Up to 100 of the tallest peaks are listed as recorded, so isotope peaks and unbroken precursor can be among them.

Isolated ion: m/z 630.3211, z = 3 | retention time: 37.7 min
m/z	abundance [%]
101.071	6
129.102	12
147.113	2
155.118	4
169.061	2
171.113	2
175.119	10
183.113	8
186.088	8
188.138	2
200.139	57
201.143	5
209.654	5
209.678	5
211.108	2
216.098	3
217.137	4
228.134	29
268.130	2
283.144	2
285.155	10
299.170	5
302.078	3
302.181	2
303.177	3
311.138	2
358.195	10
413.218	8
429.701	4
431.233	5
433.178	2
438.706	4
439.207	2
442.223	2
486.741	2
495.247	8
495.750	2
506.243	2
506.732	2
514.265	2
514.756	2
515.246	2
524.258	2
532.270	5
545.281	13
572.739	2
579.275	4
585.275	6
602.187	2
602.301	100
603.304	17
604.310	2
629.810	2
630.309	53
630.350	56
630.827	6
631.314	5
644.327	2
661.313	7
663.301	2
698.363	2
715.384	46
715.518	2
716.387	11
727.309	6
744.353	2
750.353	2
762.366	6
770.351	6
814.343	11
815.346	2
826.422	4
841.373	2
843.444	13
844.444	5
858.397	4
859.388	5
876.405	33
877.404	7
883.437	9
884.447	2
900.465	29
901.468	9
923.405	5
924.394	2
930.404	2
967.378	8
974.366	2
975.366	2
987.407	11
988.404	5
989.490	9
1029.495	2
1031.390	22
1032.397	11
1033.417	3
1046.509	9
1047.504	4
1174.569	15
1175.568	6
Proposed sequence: KTSNTETNLGQIGNQQR
Confidence in the match: 0.99
Precursor mass error: +0.8 ppm | Bonds covered: 11 of 16 | Residues the ladder does not order: K1-T5, N14-Q15
Annotated peaks:
175.119 → y1
303.177 → y2
545.281 → y4
602.301 → y5
715.384 → y6
358.195 → y6++
843.444 → y7
900.465 → y8
532.270 → b5
661.313 → b6
762.366 → b7
876.405 → b8
438.706 → b8++
989.490 → b9
495.247 → b9++
1046.509 → b10
1174.569 → b11
644.327 → b12++
585.275 → y5-NH3
698.363 → y6-NH3
826.422 → y7-NH3
883.437 → y8-NH3
442.223 → y8-NH3++
299.170 → b3-H2O
413.218 → b4-H2O
514.265 → b5-H2O
515.246 → b5-NH3
744.353 → b7-H2O
858.397 → b8-H2O
429.701 → b8-H2O++
514.756 → b10-H2O++
579.275 → b11-NH3++
171.113 → int(LG)
186.088 → int(GQ)
200.139 → int(NL-CO)
216.098 → int(NT)
228.134 → int(NL)
285.155 → int(NLG)
101.071 → imm Q
201.143 → int(NL-CO) M+1
439.207 → b8++ M+1
495.750 → b9++ M+1
603.304 → y5 M+1
604.310 → y5 M+2
716.387 → y6 M+1
844.444 → y7 M+1
877.404 → b8 M+1
884.447 → y8-NH3 M+1
901.468 → y8 M+1
1047.504 → b10 M+1
1175.568 → b11 M+1

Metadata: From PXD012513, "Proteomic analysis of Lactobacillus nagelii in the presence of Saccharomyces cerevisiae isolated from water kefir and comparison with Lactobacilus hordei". The sample: organism: Liquorilactobacillus hordei; strain: TMW 1.1822; material: whole culture cells; treatment: none (single culture); time: 10 hour; medium: water kefir medium. The protease used was trypsin. Note that the data were acquired on Q Exactive HF with HCD fragmentation.